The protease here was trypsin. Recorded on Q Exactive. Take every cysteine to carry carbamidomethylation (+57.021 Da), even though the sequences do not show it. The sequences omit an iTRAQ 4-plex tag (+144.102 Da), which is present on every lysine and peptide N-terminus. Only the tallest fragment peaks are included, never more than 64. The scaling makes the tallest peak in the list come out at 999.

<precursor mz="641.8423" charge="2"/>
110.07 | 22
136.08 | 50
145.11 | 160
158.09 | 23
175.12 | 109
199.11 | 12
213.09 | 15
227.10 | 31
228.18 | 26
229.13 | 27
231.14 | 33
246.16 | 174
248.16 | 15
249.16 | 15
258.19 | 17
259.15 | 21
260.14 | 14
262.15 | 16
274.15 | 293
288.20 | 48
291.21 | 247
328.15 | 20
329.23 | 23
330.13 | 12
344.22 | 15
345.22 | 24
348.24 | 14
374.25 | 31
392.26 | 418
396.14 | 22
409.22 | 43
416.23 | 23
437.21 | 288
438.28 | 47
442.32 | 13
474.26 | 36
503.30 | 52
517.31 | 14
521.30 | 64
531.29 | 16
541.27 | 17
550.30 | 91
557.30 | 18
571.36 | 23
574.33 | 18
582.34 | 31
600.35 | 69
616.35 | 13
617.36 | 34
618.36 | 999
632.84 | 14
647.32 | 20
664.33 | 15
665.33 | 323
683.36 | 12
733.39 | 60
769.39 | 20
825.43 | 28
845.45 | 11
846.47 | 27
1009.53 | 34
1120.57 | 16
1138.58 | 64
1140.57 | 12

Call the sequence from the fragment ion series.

The precursor m/z of 641.8423 at charge 2+ translates to a neutral mass of 1281.670 Da.

y ladder from the C-terminus, baseline water + proton = 19.018:
y1 291.21: +272.19 = K(+144.10)
y2 392.26: +101.05 = T
y3 521.30: +129.04 = E
y4 618.36: +97.06 = P
y5 733.39: +115.03 = D
y6 846.47: +113.08 = L/I
y7 1009.53: +163.06 = Y
Spacing between the final y ion and MH+: 273.15 = E with the terminal +144.10

Start at 1.007 (a proton) and follow the b series from the N-terminus:
b1 274.15: +273.14 = E with the terminal +144.10
b2 437.21: +163.06 = Y
b3 550.30: +113.09 = L/I
b4 665.33: +115.03 = D

The peptide that matches is EYIDPETK, with a calculated mass of 1281.670 Da. These steps cannot tell L from I.

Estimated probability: 0.99
Explained peaks: 136.08 imm Y, 145.11 tag ion, 199.11 int PE-CO, 213.09 int DP, 227.10 int PE, 246.16 a1, 274.15 b1, 291.21 y1, 328.15 int PET, 374.25 y2-H2O, 392.26 y2, 409.22 a2, 437.21 b2, 503.30 y3-H2O, 521.30 y3, 550.30 b3, 600.35 y4-H2O, 618.36 y4, 632.84 p-H2O^2, 647.32 b4-H2O, 665.33 b4, 733.39 y5, 846.47 y6, 1009.53 y7